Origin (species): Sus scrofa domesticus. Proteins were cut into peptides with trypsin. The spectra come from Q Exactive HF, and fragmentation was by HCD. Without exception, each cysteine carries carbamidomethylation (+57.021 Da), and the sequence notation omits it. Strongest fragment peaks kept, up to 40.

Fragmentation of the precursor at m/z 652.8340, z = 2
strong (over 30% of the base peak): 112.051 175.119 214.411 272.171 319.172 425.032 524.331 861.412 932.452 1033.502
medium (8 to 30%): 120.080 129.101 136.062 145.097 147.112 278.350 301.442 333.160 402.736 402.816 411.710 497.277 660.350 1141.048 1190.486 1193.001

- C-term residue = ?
  The residue is arginine (R).

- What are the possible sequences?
  ASITASNYPQPR
Match confidence: high

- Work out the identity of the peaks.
  175.12 -> y1, 272.17 -> y2, 497.28 -> y4, 660.35 -> y5, 861.41 -> y7, 932.45 -> y8, 1033.50 -> b10

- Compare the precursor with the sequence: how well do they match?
  Theory gives m/z 652.8333; the error is then +1.1 ppm.

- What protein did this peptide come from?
  ATP binding cassette subfamily A member 3 (ABCA3, A0A287AN35), residues 1069 to 1080.